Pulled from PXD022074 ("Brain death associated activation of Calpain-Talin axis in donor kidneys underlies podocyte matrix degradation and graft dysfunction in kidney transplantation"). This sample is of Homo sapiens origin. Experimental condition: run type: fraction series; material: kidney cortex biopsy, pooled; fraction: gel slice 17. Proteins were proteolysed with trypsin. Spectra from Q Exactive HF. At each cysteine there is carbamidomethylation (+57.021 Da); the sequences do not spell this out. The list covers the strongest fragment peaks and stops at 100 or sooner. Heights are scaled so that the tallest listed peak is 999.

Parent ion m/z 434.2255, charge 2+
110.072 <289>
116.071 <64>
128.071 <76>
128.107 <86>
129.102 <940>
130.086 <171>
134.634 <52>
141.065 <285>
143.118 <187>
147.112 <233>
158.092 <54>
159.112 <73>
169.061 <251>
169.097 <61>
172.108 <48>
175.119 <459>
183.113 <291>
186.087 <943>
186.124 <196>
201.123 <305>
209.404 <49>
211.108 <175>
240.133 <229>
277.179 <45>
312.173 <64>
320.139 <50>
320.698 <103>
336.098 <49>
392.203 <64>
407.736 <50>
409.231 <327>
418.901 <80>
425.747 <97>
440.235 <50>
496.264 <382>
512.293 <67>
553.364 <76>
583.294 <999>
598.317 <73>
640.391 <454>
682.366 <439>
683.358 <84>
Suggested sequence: ANVSSPHR (prob. 0.99)
Elemental formula: C35H58N14O12
Mass error: +0.7 ppm
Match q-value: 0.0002
Neutral mass: 866.436 Da
Peak assignments: 175.12 = y1; 409.23 = y3; 496.26 = y4; 583.29 = y5; 682.37 = y6; 186.09 = b2; 392.20 = y3-NH3; 169.06 = b2-NH3; 158.09 = a2; 110.07 = imm H